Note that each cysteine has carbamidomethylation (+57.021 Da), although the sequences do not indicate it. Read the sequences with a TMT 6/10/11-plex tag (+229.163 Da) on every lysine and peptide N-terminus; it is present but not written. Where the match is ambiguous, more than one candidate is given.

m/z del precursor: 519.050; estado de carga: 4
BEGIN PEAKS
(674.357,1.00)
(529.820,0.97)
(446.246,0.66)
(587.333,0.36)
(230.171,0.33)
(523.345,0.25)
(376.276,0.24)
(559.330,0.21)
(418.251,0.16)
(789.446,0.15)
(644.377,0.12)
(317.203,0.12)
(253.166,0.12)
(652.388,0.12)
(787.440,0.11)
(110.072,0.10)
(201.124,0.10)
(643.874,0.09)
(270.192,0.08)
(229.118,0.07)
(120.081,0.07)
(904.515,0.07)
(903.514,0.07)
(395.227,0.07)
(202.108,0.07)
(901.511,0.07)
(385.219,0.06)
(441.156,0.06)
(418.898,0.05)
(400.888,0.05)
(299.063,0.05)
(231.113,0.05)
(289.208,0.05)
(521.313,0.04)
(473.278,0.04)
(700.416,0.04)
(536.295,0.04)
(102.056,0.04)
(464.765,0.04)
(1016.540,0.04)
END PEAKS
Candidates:
1) SEIDLLDIRHEFK	very strong
Modified residues: only the fixed ones; Elemental formula: C88[13C]8H155N21[15N]2O27; Monoisotopic mass: 2072.1672 Da; Explained intensity: 89%; From protein: Annexin A3 (Anxa3, O35639); Position in protein: 280-292
Fragment ions: 102.056 = imm. E; 110.072 = imm. H; 120.081 = imm. F; 201.124 = int ID-CO; 229.118 = int ID; 230.171 = intact tag; 270.192 = int IR; 289.208 = a1; 317.203 = b1; 376.276 = y1; 385.219 = int DIR; 395.227 = y4++; 418.251 = a2; 446.246 = b2; 464.765 = y5-NH3++; 473.278 = y5++; 523.345 = y2; 529.820 = y6++; 536.295 = int IRHE; 559.330 = b3; 587.333 = y7++; 643.874 = y8++; 644.377 = y8++ 13C; 652.388 = y3; 674.357 = b4; 700.416 = y9++; 787.440 = b5; 789.446 = y4

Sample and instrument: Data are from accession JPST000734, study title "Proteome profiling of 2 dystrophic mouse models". This one is from Mus musculus. Sample conditions: strain: C57BL/6 background; material: tibialis anterior muscle; health: mixed: healthy and Duchenne muscular dystrophy models; time: 16 weeks of age; multiplexed genotypes: wild type, mdx, mdx52 (3 mice each); fraction: IEF fraction 64. The sample was digested using trypsin. MS instrument: Q Exactive | fragmentation: HCD.